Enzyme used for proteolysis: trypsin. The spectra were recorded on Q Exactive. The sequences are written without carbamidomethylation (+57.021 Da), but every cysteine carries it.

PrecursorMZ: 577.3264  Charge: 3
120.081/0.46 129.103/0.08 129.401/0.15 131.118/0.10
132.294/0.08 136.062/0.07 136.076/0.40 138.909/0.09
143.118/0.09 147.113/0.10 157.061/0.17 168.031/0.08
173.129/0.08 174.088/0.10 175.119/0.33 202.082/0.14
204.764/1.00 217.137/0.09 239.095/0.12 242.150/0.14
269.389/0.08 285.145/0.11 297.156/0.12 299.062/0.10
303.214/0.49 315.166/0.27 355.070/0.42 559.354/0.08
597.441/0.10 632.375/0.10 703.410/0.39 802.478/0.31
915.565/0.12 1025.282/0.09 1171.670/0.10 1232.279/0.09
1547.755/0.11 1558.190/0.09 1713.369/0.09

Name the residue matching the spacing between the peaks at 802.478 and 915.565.
The peaks are 113.087 apart, matching leucine or isoleucine (L/I) with residue mass 113.084.

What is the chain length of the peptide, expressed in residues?
The peptide has 15 residues.

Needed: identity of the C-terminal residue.
That is arginine (R).

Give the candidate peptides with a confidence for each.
{"NSLMLQQIVALTDKR": "99%"}

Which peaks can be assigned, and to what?
303.214 y2
703.410 y6
175.119 y1
802.478 y7
315.166 b3
202.082 b2
297.156 b3-H2O
915.565 y8
174.088 a2
1171.670 y10
632.375 y5

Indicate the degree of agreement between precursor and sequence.
Taking 577.3258 as the calculated m/z, the error equals +1.0 ppm.

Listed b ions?
b2 and b3.

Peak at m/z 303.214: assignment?
Identity of m/z 303.214: y2 - the last 2 residues (KR), charge 1+.

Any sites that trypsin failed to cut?
The number of missed sites is 1: after K14.